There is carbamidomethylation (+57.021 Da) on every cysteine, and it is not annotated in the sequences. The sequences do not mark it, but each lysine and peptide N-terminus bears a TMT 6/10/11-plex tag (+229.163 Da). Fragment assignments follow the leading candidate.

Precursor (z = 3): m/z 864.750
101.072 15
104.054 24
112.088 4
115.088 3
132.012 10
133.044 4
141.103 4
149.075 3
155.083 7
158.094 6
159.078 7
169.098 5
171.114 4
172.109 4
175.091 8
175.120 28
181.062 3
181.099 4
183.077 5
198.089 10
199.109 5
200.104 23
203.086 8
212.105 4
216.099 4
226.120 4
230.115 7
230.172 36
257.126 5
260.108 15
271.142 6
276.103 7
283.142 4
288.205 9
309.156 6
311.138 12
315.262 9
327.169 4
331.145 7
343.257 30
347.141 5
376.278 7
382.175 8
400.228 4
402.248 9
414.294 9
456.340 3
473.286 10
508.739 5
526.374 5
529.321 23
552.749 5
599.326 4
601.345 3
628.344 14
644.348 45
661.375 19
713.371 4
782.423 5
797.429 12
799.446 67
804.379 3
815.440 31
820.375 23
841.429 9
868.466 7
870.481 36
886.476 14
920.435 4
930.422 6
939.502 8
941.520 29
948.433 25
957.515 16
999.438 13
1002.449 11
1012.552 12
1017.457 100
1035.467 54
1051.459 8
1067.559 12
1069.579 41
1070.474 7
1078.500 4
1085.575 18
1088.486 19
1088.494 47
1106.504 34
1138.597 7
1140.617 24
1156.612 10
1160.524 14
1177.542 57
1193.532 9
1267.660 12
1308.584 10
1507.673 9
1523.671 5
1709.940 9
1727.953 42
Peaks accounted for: no assignments
Rank 1: no confident match
Observed mass: 2591.228 Da

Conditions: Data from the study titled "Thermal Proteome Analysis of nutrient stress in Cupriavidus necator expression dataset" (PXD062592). The sample derives from Cupriavidus necator H16. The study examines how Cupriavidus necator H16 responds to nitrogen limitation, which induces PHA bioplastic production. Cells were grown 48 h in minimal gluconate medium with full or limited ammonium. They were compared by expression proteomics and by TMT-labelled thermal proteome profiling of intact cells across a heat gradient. Experimental condition: strain: H16; material: cells. The digestion used trypsin. Run on Q Exactive. The software merged each recognised isotope cluster into one peak at charge 1.